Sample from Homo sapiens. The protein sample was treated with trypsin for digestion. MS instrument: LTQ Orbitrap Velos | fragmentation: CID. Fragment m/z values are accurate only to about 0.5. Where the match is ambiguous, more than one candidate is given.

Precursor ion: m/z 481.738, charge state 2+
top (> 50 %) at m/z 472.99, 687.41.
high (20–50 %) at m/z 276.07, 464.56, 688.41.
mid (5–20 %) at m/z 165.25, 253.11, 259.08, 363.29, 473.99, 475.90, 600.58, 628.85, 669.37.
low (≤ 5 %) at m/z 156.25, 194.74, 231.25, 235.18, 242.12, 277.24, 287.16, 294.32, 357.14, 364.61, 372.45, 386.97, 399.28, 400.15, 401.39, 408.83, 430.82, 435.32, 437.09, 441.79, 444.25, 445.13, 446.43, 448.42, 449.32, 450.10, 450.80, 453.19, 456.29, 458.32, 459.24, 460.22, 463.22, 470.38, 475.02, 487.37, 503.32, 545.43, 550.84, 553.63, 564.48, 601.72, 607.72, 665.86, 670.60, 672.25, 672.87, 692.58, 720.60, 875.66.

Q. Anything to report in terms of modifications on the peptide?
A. No modification to report.

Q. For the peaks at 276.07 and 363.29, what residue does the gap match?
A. The two peaks differ by 87.22; this matches serine (S), residue mass 87.03.

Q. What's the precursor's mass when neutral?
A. Applying (m/z − 1.00728) × 2 yields 961.461 Da.

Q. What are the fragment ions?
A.
y2 +PH	253.11
y3 +F	400.15
y4 +S	487.37
y5 +L	600.58
y6 +S	687.41
b2 +FQ	276.07
b3 +S	363.29
y6-18	669.37
b2-17	259.08
b4-18	458.32
b5-18	545.43
prec-18(2+)	472.99
y5 isotope	601.72
y6 isotope	688.41

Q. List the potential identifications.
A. FQSLSFPH 0.99

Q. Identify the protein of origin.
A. RecQ-like DNA helicase BLM (BLM, P54132), residues 644 to 651.